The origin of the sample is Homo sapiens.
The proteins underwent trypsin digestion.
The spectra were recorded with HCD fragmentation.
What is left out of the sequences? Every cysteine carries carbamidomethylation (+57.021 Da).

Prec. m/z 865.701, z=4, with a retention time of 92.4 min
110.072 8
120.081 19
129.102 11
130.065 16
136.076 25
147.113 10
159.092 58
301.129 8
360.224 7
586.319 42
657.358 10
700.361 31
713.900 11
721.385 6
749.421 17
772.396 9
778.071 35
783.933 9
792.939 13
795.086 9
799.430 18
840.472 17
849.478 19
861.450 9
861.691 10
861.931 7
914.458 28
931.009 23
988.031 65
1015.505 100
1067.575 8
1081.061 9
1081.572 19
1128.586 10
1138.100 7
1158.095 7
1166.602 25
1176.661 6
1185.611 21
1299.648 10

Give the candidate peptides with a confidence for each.
VRFFTGQLLNHIASLYNWNGITDVNPENVK (confidence 0.99)

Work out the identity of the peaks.
m/z 110.072: imm. H
m/z 120.081: b(2)-NH3(2+)
m/z 129.102: y(1)-H2O
m/z 136.076: imm. Y
m/z 147.113: y(1)
m/z 159.092: imm. W
m/z 301.129: internal NW
m/z 360.224: y(3)
m/z 586.319: y(5)
m/z 657.358: b(11)(2+)
m/z 700.361: y(6)
m/z 713.900: b(12)(2+)
m/z 749.421: b(13)(2+)
m/z 778.071: b(20)(3+)
m/z 783.933: b(14)-H2O(2+)
m/z 792.939: b(14)(2+)
m/z 799.430: y(7)
m/z 840.472: b(15)-H2O(2+)
m/z 849.478: b(15)(2+)
m/z 861.450: p-NH3(4+)
m/z 914.458: y(8)
m/z 931.009: b(16)(2+)
m/z 988.031: b(17)(2+)
m/z 1015.505: y(9)
m/z 1081.061: b(18)(2+)
m/z 1081.572: b(18)(2+) M+1
m/z 1128.586: y(10)
m/z 1138.100: b(19)(2+)
m/z 1158.095: b(20)-NH3(2+)
m/z 1166.602: b(20)(2+)
m/z 1176.661: b(10)
m/z 1185.611: y(11)
m/z 1299.648: y(12)

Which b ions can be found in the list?
b10, b11, b12, b13, b14, b15, b16, b17, b18, b19 and b20.

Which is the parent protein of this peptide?
Nucleolar pre-ribosomal-associated protein 1 (URB1, O60287), residues 263 to 292.